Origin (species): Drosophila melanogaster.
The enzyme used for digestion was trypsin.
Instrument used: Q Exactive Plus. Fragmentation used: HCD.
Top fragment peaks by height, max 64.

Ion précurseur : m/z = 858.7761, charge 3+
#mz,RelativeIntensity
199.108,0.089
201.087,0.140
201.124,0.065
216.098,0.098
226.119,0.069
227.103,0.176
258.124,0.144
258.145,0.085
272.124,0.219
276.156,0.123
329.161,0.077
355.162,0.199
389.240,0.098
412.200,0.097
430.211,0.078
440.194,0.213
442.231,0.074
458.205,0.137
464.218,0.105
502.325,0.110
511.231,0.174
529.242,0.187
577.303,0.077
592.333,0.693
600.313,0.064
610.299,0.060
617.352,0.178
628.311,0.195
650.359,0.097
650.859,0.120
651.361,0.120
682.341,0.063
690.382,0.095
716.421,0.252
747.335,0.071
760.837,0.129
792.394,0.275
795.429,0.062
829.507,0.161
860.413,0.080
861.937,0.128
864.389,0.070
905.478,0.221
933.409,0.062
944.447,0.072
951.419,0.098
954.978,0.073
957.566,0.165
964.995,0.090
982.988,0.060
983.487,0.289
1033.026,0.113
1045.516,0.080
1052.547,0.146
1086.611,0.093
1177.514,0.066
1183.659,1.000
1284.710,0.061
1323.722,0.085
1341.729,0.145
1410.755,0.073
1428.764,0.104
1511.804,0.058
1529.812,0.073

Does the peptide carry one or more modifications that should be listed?
No modification to report.

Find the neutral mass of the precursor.
2573.306 Da, from (m/z − 1.00728) × 3.

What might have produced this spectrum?
EAAWAVTNTTTSGTPEQIVDLIEK [very high, 99%]

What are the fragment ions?
276.16 y2
389.24 y3
502.33 y4
617.35 y5
716.42 y6
829.51 y7
957.57 y8
1086.61 y9
1183.66 y10
592.33 y10²⁺
1284.71 y11
1341.73 y12
1428.76 y13
1529.81 y14
201.09 b2
272.12 b3
458.21 b4
529.24 b5
628.31 b6
944.45 b9
258.15 y2-H2O
1323.72 y12-H2O
1410.76 y13-H2O
1511.80 y14-H2O
965.00 y18-H2O²⁺
440.19 b4-H2O
511.23 b5-H2O
610.30 b6-H2O
430.21 a4
600.31 a6
199.11 TP internal
201.12 VT internal
216.10 TN internal
227.10 PE internal
258.12 AW internal
329.16 AAW internal
355.16 PEQ internal
682.34 PEQIVD internal

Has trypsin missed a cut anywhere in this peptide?
None present.

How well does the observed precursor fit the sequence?
Calculation gives m/z 858.7693, hence an error of +7.9 ppm.